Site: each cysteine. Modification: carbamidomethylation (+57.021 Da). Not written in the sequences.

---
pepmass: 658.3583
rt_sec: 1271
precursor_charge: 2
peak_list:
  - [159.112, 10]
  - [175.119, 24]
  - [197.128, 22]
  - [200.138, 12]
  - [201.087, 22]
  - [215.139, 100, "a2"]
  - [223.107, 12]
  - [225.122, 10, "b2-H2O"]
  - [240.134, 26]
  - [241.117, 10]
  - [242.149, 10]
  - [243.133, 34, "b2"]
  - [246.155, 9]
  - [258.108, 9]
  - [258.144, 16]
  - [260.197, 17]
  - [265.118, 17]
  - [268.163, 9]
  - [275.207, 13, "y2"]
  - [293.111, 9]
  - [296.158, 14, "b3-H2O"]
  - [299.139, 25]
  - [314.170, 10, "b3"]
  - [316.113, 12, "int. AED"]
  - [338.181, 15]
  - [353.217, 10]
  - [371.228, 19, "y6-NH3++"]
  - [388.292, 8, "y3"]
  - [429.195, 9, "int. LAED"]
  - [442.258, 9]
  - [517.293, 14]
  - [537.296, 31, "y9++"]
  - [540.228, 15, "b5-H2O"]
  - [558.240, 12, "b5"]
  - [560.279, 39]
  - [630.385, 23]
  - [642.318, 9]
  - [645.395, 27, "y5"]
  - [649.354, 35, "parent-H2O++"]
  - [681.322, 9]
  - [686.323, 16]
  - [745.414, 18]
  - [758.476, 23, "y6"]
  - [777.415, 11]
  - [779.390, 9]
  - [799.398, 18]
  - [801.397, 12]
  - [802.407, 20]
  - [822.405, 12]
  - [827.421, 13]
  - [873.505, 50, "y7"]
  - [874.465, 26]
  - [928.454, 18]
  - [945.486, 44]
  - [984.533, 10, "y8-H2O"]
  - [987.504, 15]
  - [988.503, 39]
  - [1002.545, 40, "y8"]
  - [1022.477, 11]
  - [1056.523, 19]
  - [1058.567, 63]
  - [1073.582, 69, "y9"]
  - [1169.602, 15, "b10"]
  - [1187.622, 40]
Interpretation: ELAEDIEQLKK, probability 75%; or KELAEDIEQLK, probability 15%
Another sequence also explains some of the peaks.
Observed mass: 1314.702 Da

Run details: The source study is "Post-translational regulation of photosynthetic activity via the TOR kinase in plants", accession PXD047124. The sample derives from Nicotiana benthamiana. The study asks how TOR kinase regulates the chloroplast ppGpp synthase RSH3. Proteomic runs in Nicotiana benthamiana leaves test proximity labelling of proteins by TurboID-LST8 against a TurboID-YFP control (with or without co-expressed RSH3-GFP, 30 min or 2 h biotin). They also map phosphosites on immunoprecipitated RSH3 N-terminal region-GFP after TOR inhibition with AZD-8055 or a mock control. Sample conditions: material: leaf; treatment: biotin labelling; extract: streptavidin enrichment of biotinylated proteins. Peptides were generated by digestion with trypsin. Data were collected with HCD fragmentation on Q Exactive.